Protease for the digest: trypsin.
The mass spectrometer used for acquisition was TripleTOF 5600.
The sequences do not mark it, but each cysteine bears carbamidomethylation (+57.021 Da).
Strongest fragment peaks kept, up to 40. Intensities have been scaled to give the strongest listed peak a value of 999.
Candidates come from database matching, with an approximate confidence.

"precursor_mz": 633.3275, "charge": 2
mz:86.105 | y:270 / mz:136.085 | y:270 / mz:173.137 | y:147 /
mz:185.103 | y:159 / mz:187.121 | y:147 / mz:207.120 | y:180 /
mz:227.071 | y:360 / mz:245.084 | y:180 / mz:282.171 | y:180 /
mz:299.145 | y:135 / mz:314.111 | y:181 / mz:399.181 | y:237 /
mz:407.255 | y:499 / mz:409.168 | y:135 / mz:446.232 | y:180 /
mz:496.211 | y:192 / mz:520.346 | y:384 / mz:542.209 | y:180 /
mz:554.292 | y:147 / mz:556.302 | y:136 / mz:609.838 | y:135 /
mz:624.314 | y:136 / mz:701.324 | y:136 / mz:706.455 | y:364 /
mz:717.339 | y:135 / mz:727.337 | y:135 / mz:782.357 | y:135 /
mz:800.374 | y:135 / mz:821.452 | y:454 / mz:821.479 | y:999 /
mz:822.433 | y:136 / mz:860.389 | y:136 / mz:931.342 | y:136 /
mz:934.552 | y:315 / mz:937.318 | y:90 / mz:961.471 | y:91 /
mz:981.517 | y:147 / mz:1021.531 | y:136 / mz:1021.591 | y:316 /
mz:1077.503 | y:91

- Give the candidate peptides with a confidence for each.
  EDSLDSVLFLK - high, 99%

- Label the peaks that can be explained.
  y4 at 520.346; y6 at 706.455; y7 at 821.479; y8 at 934.552; y9 at 1021.591; b5-H2O at 542.209

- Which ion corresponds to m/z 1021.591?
  The ion y9 gives the peak at m/z 1021.591; it corresponds to the last 9 residues (SLDSVLFLK), charge 1+.

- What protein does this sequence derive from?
  Cullin-4A (CUL4A, Q13619), residues 123 to 133 (other genes whose proteins hold it: 1).